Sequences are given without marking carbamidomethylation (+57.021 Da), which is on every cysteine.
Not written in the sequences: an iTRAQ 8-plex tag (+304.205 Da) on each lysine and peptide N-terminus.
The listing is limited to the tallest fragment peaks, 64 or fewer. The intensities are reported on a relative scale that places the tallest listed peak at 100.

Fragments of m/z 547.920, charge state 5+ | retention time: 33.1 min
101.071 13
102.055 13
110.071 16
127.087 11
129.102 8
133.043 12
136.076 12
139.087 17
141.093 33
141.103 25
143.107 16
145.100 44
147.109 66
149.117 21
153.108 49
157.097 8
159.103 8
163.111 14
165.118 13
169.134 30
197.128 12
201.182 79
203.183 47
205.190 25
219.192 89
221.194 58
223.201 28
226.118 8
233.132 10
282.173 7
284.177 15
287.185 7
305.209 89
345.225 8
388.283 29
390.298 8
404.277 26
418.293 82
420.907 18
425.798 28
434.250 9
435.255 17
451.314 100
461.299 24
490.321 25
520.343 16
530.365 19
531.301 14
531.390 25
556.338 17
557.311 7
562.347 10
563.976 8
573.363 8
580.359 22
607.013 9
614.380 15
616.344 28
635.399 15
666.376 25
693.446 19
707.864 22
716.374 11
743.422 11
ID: LKECCDKPVLEK, confident
Mods: only the fixed ones | Monoisotopic mass: 2734.5796 Da | Bond coverage: 8 of 11 | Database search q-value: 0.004 | Precursor neutral mass: 2734.564 Da | Residues whose order the peaks leave open: C4-D6, P8-V9
Assigned peaks: immonium E at 102.055, immonium C(cam) at 133.043, y2-NH3++ at 282.173, cleaved tag at 305.209, a1 at 390.298, b1 at 418.293, b2++ at 425.798, y1 at 451.314, b3++ at 490.321, y2-H2O at 562.347, y2 at 580.359, b7+++ at 616.344, y3 at 693.446, b6++ at 707.864

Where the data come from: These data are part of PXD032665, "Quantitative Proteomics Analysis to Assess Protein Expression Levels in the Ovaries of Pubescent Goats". Sampled organism(s): Capra hircus. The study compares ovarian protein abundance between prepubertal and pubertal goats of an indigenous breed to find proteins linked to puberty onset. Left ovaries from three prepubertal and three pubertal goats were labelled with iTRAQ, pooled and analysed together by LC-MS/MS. Experimental condition: strain: Anhui white goat; material: ovary; itraq mix: prepubertal and pubertal ovaries. Proteolysis was carried out with trypsin. Mass spectrometer: Q Exactive HF.